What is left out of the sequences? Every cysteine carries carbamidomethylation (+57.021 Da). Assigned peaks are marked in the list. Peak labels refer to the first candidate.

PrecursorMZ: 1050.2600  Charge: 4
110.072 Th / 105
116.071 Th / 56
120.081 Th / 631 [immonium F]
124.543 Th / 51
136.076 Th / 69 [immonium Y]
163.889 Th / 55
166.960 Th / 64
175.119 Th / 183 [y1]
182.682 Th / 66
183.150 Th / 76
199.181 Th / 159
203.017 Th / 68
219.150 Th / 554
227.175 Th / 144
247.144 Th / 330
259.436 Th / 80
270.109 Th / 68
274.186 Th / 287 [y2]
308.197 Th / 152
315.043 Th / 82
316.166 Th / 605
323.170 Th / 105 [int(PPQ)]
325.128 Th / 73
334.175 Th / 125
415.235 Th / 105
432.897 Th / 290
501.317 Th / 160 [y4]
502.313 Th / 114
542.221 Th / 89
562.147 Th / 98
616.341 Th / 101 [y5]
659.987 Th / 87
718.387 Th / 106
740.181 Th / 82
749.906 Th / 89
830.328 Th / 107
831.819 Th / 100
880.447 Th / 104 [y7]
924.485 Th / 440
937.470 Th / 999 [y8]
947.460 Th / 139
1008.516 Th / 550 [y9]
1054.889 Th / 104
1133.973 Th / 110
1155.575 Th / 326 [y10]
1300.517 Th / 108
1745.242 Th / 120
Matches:
* (ac)-KQEVISTSSKAEPPQCTSLAWSADGQTLFAGYTDNLVR (tentative, 60%)
Neutral mass: 4197.011 Da

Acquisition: The sample was obtained from Homo sapiens. These are HCD spectra.